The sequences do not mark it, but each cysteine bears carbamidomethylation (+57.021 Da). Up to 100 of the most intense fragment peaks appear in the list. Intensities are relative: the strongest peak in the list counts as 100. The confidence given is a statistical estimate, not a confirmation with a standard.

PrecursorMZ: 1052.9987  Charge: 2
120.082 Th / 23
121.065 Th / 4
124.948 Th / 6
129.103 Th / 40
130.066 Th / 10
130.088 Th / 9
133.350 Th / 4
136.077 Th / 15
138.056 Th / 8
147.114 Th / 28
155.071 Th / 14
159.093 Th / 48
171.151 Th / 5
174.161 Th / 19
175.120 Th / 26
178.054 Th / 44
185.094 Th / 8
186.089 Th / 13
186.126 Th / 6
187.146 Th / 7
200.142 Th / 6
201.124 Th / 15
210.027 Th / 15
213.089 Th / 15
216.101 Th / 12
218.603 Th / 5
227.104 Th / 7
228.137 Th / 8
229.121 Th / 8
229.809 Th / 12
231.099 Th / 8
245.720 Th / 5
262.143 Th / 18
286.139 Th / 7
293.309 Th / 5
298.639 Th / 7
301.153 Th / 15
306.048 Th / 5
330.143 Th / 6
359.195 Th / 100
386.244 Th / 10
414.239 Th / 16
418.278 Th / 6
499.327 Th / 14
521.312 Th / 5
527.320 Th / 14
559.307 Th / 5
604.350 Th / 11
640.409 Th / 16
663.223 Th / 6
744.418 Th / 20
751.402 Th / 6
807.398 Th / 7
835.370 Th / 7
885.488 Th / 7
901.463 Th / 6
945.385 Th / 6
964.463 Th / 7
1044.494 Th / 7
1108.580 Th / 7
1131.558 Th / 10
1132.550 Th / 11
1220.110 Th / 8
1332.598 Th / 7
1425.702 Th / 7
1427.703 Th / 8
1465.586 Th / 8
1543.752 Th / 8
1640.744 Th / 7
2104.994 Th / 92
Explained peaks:
129.103,y1-H2O
130.088,y1-NH3
147.114,y1
186.126,b2
262.143,y2
286.139,internal-GDI
301.153,b3
359.195,y3
386.244,a4
414.239,b4
499.327,a5
527.320,b5
559.307,y5
640.409,b6
1044.494,p-NH3^2
1465.586,y12
2104.994,p
Call: KGDILLDENCCVESLPDK, probability 0.99
Modified residues: only the fixed ones
Formula: C87H145N23O33S2
Precursor error: +0.6 ppm
Share of listed intensity explained: 42%
Residues the ladder does not order: K1-G2, D7-E13, S14-L15

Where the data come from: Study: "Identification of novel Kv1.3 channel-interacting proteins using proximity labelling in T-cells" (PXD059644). Taxonomy: Homo sapiens. Experimental condition: strain: Jurkat clone E6-1; material: cells; medium: RPMI-1640 with 10% FBS. Digestion enzyme: trypsin. The data come from Q Exactive. Processing: isotope clusters collapsed and converted to charge 1; other peaks left as measured.